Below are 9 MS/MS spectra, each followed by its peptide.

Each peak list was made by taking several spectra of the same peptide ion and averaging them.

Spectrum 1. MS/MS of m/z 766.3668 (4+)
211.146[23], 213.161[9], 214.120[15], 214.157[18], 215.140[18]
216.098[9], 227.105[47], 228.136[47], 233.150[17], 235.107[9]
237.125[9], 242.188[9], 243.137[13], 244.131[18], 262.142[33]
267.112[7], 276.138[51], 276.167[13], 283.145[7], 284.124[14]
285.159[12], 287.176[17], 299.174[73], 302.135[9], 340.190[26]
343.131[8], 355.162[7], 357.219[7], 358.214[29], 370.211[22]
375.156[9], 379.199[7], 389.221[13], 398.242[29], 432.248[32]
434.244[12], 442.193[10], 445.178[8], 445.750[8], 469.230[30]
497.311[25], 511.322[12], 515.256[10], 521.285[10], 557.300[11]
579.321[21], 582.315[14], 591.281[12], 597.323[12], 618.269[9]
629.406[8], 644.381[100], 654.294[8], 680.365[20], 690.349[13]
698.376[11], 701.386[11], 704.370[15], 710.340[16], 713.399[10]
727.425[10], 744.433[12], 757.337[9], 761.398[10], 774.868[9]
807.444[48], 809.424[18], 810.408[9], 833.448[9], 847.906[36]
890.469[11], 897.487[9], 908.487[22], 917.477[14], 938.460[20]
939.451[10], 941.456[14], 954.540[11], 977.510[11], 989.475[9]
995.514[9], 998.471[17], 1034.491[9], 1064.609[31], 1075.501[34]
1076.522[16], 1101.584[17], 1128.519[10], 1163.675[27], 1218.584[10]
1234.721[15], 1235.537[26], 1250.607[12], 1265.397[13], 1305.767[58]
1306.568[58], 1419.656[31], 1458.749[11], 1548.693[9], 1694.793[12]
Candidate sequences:
1) TGKPIFYTSADSVFQ[Deamidated]IAC[Carbamidomethyl]HEETFGLDK | 99%
PTMs: deamidation on Q15 and carbamidomethylation on C18 | From protein: Phosphopentomutase (deoB, P0A6K6) | Location: 163-189 | Taxon: Escherichia coli | Stretches of unproven order: T1-K3, P4-I5, A10-D11, S12-F14, G24-L25, D26-K27
Annotation: 244.131 (y2-H2O), 262.142 (y2), 284.124 (internal-DSV-H2O), 287.176 (b3), 302.135 (internal-DSV), 357.219 (y3-H2O), 358.214 (internal-PIF), 375.156 (internal-TSAD), 432.248 (y4), 445.750 (b8-H2O^2), 497.311 (b5), 521.285 (internal-PIFY), 579.321 (y5), 582.315 (b11-H2O^2), 591.281 (b11^2), 618.269 (y10^2), 644.381 (b6), 680.365 (y6), 710.340 (y12^2), 774.868 (y13^2), 807.444 (b7), 809.424 (y7), 890.469 (b8-H2O), 908.487 (b8), 938.460 (y8), 939.451 (y8+i), 941.456 (y16^2), 977.510 (b9-H2O), 995.514 (b9), 1034.491 (y18^2), 1075.501 (y9), 1076.522 (y9+i), 1128.519 (y20^2), 1235.537 (y10), 1250.607 (b12-H2O), 1306.568 (y11), 1419.656 (y12), 1548.693 (y13)

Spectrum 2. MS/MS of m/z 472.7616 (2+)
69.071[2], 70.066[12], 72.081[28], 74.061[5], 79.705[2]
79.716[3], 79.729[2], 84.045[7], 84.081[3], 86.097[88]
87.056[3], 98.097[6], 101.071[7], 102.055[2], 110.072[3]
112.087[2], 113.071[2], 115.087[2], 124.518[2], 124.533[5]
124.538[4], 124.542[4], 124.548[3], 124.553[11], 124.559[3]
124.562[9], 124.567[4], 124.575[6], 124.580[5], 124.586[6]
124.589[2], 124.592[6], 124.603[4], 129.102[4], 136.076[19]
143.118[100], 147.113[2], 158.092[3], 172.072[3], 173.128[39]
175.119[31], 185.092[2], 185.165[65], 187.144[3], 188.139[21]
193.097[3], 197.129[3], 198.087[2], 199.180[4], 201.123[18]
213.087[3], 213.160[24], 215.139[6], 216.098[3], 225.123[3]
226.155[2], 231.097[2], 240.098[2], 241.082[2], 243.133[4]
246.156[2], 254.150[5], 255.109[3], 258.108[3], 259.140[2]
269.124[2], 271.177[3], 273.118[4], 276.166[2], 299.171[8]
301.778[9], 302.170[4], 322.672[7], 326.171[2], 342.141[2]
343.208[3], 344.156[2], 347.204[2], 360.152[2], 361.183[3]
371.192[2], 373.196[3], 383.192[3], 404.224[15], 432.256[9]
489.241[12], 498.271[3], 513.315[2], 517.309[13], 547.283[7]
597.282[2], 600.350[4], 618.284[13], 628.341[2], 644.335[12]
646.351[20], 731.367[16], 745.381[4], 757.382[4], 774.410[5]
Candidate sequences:
1) [Carbamidomethyl]-LQELGATR | 99%
PTMs: carbamidomethylation on the N-terminus | From protein: Large ribosomal subunit protein uL18 (rplR, P0C018) | Location: 18-25 | Taxon: Escherichia coli | Stretches of unproven order: none
Annotation: 74.061 (imm T), 84.045 (imm E-H2O), 86.097 (imm L/I), 101.071 (imm Q), 102.055 (imm E), 112.087 (imm R-NH3), 143.118 (a1), 158.092 (y1-NH3), 175.119 (y1), 259.140 (y2-NH3), 271.177 (a2), 276.166 (y2), 299.171 (b2), 347.204 (y3), 371.192 (internal-QEL), 404.224 (y4), 517.309 (y5), 628.341 (y6-H2O), 646.351 (y6), 757.382 (y7-NH3), 774.410 (y7)

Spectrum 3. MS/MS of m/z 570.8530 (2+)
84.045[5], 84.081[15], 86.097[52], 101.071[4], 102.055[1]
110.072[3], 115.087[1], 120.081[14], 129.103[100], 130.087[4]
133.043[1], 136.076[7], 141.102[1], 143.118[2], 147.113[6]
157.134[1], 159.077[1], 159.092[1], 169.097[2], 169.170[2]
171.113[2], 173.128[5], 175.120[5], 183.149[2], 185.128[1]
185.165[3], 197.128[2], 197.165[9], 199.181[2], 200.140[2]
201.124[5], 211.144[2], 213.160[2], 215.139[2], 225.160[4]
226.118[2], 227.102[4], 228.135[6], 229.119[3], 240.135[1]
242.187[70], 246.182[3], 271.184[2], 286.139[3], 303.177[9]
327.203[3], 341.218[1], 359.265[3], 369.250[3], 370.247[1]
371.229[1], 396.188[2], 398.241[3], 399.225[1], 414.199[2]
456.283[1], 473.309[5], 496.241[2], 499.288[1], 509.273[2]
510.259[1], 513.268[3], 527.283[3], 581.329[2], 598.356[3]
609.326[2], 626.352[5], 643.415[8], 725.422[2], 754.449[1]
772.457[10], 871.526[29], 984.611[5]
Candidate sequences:
1) [Carbamidomethyl]-VIVEGINLVK | 99%
PTMs: carbamidomethylation on the N-terminus | From protein: Large ribosomal subunit protein uL24 (rplX, P60624) | Location: 34-43 | Taxon: Escherichia coli | Stretches of unproven order: G5-I6
Annotation: 84.045 (imm E-H2O), 84.081 (imm K-NH3), 86.097 (imm L/I), 102.055 (imm E), 129.103 (a1), 130.087 (y1-NH3), 143.118 (internal-GI-CO), 147.113 (y1), 171.113 (internal-GI), 185.165 (internal-IV-CO), 200.140 (internal-IN-CO), 201.124 (internal-VE-CO), 213.160 (internal-IV), 228.135 (internal-IN), 229.119 (internal-VE), 242.187 (a2), 246.182 (y2), 286.139 (internal-VEG), 327.203 (internal-NLV), 341.218 (internal-INL), 359.265 (y3), 369.250 (b3), 370.247 (b3+i), 398.241 (internal-GINL), 399.225 (internal-IVEG), 414.199 (internal-EGIN), 456.283 (y4-NH3), 473.309 (y4), 643.415 (y6), 754.449 (y7-H2O), 772.457 (y7), 871.526 (y8), 984.611 (y9)

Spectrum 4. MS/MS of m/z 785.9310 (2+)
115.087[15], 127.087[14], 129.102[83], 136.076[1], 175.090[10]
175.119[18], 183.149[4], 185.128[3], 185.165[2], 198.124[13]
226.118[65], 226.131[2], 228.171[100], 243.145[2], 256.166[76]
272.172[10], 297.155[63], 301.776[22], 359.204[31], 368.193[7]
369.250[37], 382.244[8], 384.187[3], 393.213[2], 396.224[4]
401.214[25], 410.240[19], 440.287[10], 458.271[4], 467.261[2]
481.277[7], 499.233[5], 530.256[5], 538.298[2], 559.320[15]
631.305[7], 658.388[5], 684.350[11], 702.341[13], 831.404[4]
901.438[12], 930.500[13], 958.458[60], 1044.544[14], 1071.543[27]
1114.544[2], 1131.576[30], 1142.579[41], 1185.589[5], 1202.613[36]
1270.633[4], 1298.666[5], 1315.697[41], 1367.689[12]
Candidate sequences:
1) [Carbamidomethyl]-VVLASNGSQVTVSPR | 99%
PTMs: carbamidomethylation on the N-terminus | From protein: Outer membrane lipoprotein SlyB (slyB, P0A905) | Location: 141-155 | Taxon: Escherichia coli | Stretches of unproven order: V1-V2, G7-Q9
Annotation: 129.102 (a1), 175.119 (y1), 185.128 (internal-LA), 228.171 (a2), 256.166 (b2), 272.172 (y2), 359.204 (y3), 369.250 (b3), 440.287 (b4), 458.271 (y4), 559.320 (y5), 658.388 (y6), 930.500 (y9), 1044.544 (y10), 1114.544 (y11-NH3), 1131.576 (y11), 1185.589 (y12-NH3), 1202.613 (y12), 1298.666 (y13-NH3), 1315.697 (y13)

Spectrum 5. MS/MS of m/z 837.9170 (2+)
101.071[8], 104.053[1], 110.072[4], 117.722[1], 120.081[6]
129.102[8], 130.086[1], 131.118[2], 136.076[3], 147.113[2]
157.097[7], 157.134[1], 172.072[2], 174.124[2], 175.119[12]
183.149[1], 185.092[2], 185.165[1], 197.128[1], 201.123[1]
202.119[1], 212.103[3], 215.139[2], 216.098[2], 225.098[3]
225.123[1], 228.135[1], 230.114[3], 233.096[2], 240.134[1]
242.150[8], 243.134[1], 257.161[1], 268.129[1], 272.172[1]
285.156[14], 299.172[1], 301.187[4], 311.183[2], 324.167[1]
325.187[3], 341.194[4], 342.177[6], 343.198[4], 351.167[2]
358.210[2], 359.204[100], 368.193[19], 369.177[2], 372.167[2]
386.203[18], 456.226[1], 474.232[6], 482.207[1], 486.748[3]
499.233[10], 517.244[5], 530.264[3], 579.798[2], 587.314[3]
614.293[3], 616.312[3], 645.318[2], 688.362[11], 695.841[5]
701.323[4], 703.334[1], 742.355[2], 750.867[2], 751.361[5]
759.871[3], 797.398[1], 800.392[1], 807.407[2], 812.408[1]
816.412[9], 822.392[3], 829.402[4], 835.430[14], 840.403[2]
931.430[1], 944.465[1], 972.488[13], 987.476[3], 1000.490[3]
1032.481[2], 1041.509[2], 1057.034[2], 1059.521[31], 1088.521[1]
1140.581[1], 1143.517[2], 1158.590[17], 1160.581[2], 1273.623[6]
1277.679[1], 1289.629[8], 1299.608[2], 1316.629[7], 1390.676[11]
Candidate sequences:
1) [Carbamyl]-LQTMVSHFTIDPSR | 99%
PTMs: carbamylation on the N-terminus | From protein: Universal stress protein UP12 (uspG, P39177) | Location: 70-83 | Taxon: Escherichia coli | Stretches of unproven order: P12-S13
Annotation: 101.071 (imm Q), 104.053 (imm M), 110.072 (imm H), 120.081 (imm F), 129.102 (a1), 157.097 (b1), 175.119 (y1), 185.092 (internal-PS), 197.128 (internal-TI-H2O), 202.119 (internal-QT-CO), 212.103 (internal-QT-H2O), 215.139 (internal-TI), 225.098 (internal-SH), 230.114 (internal-QT), 233.096 (internal-TM), 257.161 (a2), 268.129 (b2-NH3), 285.156 (b2), 324.167 (internal-VSH), 341.194 (y3-H2O), 342.177 (y3-NH3), 358.210 (a3), 359.204 (y3), 368.193 (b3-H2O), 369.177 (b3-NH3), 372.167 (internal-SHF), 386.203 (b3), 456.226 (y4-H2O), 474.232 (y4), 486.748 (y8^2), 499.233 (b4-H2O), 517.244 (b4), 530.264 (y9^2), 579.798 (y10^2), 587.314 (y5), 616.312 (b5), 645.318 (y11^2), 688.362 (y6), 695.841 (y12^2), 742.355 (b13-NH3^2), 750.867 (b13^2), 751.361 (y13-NH3^2), 759.871 (y13^2), 812.408 (a7), 822.392 (b7-H2O), 829.402 (precursor-NH3^2), 835.430 (y7), 840.403 (b7), 972.488 (y8), 987.476 (b8), 1041.509 (y9-H2O), 1059.521 (y9), 1088.521 (b9), 1140.581 (y10-H2O), 1158.590 (y10), 1289.629 (y11), 1299.608 (b11-NH3), 1316.629 (b11), 1390.676 (y12)

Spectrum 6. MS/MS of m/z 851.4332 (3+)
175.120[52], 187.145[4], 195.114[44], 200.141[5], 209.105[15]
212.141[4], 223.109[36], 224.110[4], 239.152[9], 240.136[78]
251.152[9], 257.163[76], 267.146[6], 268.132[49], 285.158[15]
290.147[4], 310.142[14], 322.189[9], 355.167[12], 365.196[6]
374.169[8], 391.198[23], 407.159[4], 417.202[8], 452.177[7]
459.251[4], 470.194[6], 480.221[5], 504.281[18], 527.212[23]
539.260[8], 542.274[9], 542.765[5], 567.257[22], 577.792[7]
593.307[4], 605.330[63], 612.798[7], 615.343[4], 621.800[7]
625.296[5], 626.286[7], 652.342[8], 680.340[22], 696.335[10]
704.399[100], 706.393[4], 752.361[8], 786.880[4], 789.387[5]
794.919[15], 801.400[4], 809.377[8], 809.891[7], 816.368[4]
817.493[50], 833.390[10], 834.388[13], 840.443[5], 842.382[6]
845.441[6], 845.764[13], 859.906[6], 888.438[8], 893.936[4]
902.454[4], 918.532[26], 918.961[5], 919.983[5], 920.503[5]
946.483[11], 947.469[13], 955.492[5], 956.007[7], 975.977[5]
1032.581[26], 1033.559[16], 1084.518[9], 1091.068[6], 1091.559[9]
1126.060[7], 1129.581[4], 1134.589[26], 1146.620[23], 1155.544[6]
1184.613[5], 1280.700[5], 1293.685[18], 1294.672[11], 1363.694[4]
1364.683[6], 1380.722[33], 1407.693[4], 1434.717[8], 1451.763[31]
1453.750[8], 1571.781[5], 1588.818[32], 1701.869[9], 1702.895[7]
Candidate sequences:
1) [Carbamidomethyl]-QVSDGVAHIHASFNNTIVTITDR | 99%
PTMs: carbamidomethylation on the N-terminus | From protein: Small ribosomal subunit protein uS11 (rpsK, P0A7R9) | Location: 15-37 | Taxon: Escherichia coli | Stretches of unproven order: Q1-V2, G5-V6, H8-I9
Annotation: 175.120 (y1), 209.105 (internal-AH), 251.152 (internal-HI), 257.163 (a2), 267.146 (b2-H2O), 268.132 (b2-NH3), 285.158 (b2), 290.147 (y2), 322.189 (internal-AHI), 355.167 (b3-NH3), 365.196 (internal-GVAH), 374.169 (y3-NH3), 391.198 (y3), 417.202 (b8-H2O^2), 459.251 (internal-AHIH), 470.194 (b4-NH3), 504.281 (y4), 527.212 (b5-NH3), 542.274 (b10-H2O^2), 542.765 (b10-NH3^2), 577.792 (b11-H2O^2), 605.330 (y5), 621.800 (b12-NH3^2), 625.296 (b6-H2O), 626.286 (b6-NH3), 696.335 (b7-H2O), 704.399 (y6), 752.361 (b14-NH3^2), 794.919 (y14^2), 809.377 (b15-NH3^2), 809.891 (b15-NH3^2+i), 817.493 (y7), 833.390 (b8-H2O), 834.388 (b8-NH3), 845.441 (precursor-H2O^3), 845.764 (precursor-NH3^3), 859.906 (b16-NH3^2), 918.532 (y8), 919.983 (y16^2), 946.483 (b9-H2O), 947.469 (b9-NH3), 955.492 (y17^2), 956.007 (y17^2+i), 1032.581 (y9), 1033.559 (y19^2), 1084.518 (b10-NH3), 1091.068 (y20^2), 1091.559 (y20^2+i), 1126.060 (y21-NH3^2), 1129.581 (y10-NH3), 1134.589 (y21^2), 1146.620 (y10), 1155.544 (b11-NH3), 1293.685 (y11), 1294.672 (y11+i), 1363.694 (y12-NH3), 1364.683 (y12-NH3+i), 1380.722 (y12), 1434.717 (y13-NH3), 1451.763 (y13), 1571.781 (y14-NH3), 1588.818 (y14)

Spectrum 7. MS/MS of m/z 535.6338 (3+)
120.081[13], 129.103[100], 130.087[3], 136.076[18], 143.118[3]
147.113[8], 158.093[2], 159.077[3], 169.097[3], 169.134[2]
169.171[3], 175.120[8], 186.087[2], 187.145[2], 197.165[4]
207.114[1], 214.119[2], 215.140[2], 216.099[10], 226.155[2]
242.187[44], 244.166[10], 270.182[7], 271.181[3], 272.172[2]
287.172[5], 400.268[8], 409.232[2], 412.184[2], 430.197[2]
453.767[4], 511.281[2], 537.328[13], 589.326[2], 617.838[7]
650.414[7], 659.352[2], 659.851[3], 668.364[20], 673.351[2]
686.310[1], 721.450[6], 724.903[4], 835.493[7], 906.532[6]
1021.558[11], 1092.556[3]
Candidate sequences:
1) [Carbamidomethyl]-VLTGGVDANALHRPK | 99%
PTMs: carbamidomethylation on the N-terminus | From protein: Transcription termination factor Rho (rho, P0AG30) | Location: 284-298 | Taxon: Escherichia coli | Stretches of unproven order: G5-V6
Annotation: 129.103 (a1), 130.087 (y1-NH3), 147.113 (y1), 158.093 (internal-AN-CO), 159.077 (internal-TG), 186.087 (internal-AN), 187.145 (internal-LT-CO), 214.119 (internal-GGV), 215.140 (internal-LT), 216.099 (internal-TGG), 226.155 (y2-H2O), 242.187 (a2), 244.166 (y2), 270.182 (b2), 271.181 (b2+i), 400.268 (y3), 453.767 (y8^2), 511.281 (y9^2), 537.328 (y4), 589.326 (y11^2), 617.838 (y12^2), 650.414 (y5), 659.352 (y13-H2O^2), 659.851 (y13-NH3^2), 668.364 (y13^2), 721.450 (y6), 724.903 (y14^2), 835.493 (y7), 906.532 (y8), 1021.558 (y9)

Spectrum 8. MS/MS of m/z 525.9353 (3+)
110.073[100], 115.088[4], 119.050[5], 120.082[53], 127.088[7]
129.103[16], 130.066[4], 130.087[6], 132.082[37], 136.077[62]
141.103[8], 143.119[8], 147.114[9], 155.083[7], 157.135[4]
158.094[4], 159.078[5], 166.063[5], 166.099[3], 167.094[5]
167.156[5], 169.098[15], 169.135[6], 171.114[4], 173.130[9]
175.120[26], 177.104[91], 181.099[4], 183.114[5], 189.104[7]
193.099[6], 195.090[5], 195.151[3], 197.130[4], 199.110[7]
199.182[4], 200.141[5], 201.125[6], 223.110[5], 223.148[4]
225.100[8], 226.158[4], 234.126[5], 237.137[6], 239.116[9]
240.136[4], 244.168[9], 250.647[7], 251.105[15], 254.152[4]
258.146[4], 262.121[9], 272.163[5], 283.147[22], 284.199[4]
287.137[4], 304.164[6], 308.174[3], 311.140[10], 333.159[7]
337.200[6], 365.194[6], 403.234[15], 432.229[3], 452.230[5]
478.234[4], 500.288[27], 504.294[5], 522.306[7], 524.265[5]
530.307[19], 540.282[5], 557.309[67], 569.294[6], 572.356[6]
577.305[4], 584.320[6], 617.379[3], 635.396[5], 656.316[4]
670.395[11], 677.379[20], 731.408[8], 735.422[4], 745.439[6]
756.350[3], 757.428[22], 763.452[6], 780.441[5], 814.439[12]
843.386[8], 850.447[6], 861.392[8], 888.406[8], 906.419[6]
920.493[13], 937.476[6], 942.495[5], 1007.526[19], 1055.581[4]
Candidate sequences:
1) [Carbamidomethyl]-FGAVHSYSIGPVER | 99%
PTMs: carbamidomethylation on the N-terminus | From protein: Uncharacterized HTH-type transcriptional regulator YciT (yciT, P76034) | Location: 206-219 | Taxon: Escherichia coli | Stretches of unproven order: F1-G2
Annotation: 110.073 (imm H), 120.082 (imm F), 127.088 (internal-GP-CO), 136.077 (imm Y), 143.119 (internal-AV-CO), 155.083 (internal-GP), 158.094 (y1-NH3), 169.135 (internal-PV-CO), 171.114 (internal-AV), 173.130 (internal-SI-CO), 175.120 (y1), 177.104 (a1), 183.114 (internal-SI-H2O), 197.130 (internal-PV), 201.125 (internal-SI), 223.110 (internal-SY-CO), 225.100 (internal-HS), 234.126 (a2), 237.137 (internal-VH), 240.136 (internal-SIG-H2O), 250.647 (y4^2), 251.105 (internal-SY), 254.152 (internal-GPV), 258.146 (internal-SIG), 262.121 (b2), 287.137 (y2-NH3), 304.164 (y2), 308.174 (internal-AVH), 333.159 (b3), 365.194 (internal-GAVH), 403.234 (y3), 432.229 (b4), 500.288 (y4), 540.282 (y5-NH3), 557.309 (y5), 569.294 (b5), 656.316 (b6), 670.395 (y6), 757.428 (y7), 888.406 (b8-H2O), 906.419 (b8), 920.493 (y8), 1007.526 (y9)

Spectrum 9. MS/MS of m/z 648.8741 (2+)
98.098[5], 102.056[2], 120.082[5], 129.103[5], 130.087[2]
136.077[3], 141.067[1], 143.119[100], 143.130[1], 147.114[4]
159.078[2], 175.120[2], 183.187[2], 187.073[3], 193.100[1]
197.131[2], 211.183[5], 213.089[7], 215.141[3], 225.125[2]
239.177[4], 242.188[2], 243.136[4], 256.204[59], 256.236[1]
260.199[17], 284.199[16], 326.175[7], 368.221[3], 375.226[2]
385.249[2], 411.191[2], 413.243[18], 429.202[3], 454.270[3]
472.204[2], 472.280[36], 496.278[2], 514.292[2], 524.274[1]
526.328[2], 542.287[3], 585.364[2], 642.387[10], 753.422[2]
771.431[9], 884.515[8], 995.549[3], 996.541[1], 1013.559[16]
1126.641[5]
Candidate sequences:
1) [Carbamidomethyl]-ILEIEGLPDLK | 99%
PTMs: carbamidomethylation on the N-terminus | From protein: Aconitate hydratase B (acnB, P36683) | Location: 578-588 | Taxon: Escherichia coli | Stretches of unproven order: none
Annotation: 102.056 (imm E), 129.103 (y1-H2O), 130.087 (y1-NH3), 143.119 (a1), 147.114 (y1), 159.078 (internal-EG-CO), 187.073 (internal-EG), 213.089 (internal-PD), 215.141 (internal-LE-CO), 225.125 (internal-LE-H2O), 242.188 (y2-H2O), 243.136 (internal-LE), 256.204 (a2), 260.199 (y2), 284.199 (b2), 326.175 (internal-LPD), 375.226 (y3), 385.249 (a3), 413.243 (b3), 429.202 (internal-EIEG), 454.270 (y4-H2O), 472.280 (y4), 526.328 (b4), 585.364 (y5), 642.387 (y6), 753.422 (y7-H2O), 771.431 (y7), 884.515 (y8), 995.549 (y9-H2O), 996.541 (y9-NH3), 1013.559 (y9), 1126.641 (y10)

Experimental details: Organism of origin: Escherichia coli. Precursors were fragmented using HCD.